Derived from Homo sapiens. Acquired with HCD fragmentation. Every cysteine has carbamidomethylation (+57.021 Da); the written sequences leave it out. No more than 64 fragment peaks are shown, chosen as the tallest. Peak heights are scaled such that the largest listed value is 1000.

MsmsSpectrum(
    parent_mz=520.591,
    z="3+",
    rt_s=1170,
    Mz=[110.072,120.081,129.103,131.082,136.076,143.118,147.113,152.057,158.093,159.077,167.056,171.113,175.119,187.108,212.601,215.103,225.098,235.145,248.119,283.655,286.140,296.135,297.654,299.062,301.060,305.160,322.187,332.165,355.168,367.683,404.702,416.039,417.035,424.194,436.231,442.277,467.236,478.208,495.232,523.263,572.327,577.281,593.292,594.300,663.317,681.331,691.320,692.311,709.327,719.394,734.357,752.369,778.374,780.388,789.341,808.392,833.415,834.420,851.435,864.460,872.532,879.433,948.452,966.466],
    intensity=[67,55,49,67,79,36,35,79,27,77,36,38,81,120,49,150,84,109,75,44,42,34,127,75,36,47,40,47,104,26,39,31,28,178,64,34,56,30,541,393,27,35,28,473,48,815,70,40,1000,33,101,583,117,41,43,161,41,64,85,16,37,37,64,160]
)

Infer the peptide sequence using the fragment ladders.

Charge 3+ and m/z 520.591 put the neutral mass of the precursor at 1558.751 Da.

Take water plus a proton (19.018) as the start and read the y series from the C-terminus:
y1 175.119: +156.101 = R
y2 322.187: +147.068 = F
y3 436.231: +114.044 = N
y4 523.263: +87.032 = S
y6 681.331: +158.068 = tentatively A + S, or G + T, order unknown
y7 752.369: +71.038 = A
y8 851.435: +99.066 = V
Last y ion to MH+: 708.32 = a gap that this step does not resolve

Here is the b series, read from the N-terminus and starting from a proton (1.007):
b2 225.098: +224.091 = tentatively H + S, order unknown
b3 296.135: +71.037 = A
b4 424.194: +128.059 = Q
b5 495.232: +71.038 = A
b6 594.300: +99.068 = V
b7 709.327: +115.027 = D
b8 808.392: +99.065 = V
b9 879.433: +71.041 = A
b10 966.466: +87.033 = S

Across the two ladders, b 966.466 to the complement of y 523.263: 71.04 = A

Sequence with mass gaps: (224.091 Da)AQAVDVASASNFR.

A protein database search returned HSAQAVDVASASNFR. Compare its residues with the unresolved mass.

- HS: calculated 224.091, observed 224.091
Its calculated mass is 1558.749 Da, and the precursor gives 1558.751.

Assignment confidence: 0.99
Fragment ions: [(110.072, "immonium H"), (120.081, "immonium F"), (131.082, "int(SA-CO)"), (143.118, "int(AV-CO)"), (158.093, "y1-NH3"), (159.077, "int(SA)"), (171.113, "int(AV)"), (175.119, "y1"), (187.108, "int(VD-CO)"), (212.601, "b4^2"), (215.103, "int(VD)"), (225.098, "b2"), (248.119, "b5^2"), (286.140, "int(AVD)"), (296.135, "b3"), (297.654, "b6^2"), (305.160, "y2-NH3"), (322.187, "y2"), (332.165, "y6-H2O^2"), (355.168, "b7^2"), (367.683, "y7-H2O^2"), (404.702, "b8^2"), (424.194, "b4"), (436.231, "y3"), (467.236, "a5"), (478.208, "b5-NH3"), (495.232, "b5"), (523.263, "y4"), (594.300, "b6"), (663.317, "y6-H2O"), (681.331, "y6"), (691.320, "b7-H2O"), (709.327, "b7"), (734.357, "y7-H2O"), (752.369, "y7"), (808.392, "b8"), (851.435, "y8"), (879.433, "b9"), (948.452, "b10-H2O"), (966.466, "b10")]